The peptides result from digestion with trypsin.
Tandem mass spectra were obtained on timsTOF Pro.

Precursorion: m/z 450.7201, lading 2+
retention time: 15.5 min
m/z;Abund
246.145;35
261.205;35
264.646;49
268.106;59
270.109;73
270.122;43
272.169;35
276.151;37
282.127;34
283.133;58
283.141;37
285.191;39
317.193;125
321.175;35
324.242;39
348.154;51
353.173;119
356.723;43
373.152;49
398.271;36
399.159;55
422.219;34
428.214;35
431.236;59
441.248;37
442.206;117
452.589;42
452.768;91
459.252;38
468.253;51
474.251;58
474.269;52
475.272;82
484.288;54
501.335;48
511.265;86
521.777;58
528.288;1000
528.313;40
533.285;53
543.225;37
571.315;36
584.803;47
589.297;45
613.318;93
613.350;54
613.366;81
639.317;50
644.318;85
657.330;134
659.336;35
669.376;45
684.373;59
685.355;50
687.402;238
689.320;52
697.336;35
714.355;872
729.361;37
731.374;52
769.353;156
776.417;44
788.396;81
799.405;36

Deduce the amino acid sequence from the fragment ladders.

Precursor m/z = 450.7201, charge = 2+, neutral mass = 899.426 Da.

Here is the y series, read from the C-terminus and starting from water plus a proton (19.018):
y 317.193: +298.175 = an unresolved gap
y 431.236: +114.043 = N
y 528.288: +97.052 = P
y 657.330: +129.042 = E
y 714.355: +57.025 = G
Taking the last y ion from MH+ leaves 186.08 = W

Together the steps give WGEPN(298.175 Da), with each open stretch written as its mass.

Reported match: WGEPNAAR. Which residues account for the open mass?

- AAR: calculated 298.175, observed 298.175
Peptide mass: 899.425 Da (calculated).

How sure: almost certain
Fragment assignments:
* 317.193 = y3
* 431.236 = y4
* 528.288 = y5
* 264.646 = y5++
* 657.330 = y6
* 714.355 = y7
* 373.152 = b3
* 511.265 = y5-NH3
* 639.317 = y6-H2O
* 442.206 = prec-NH3++
* 283.141 = internal-PNA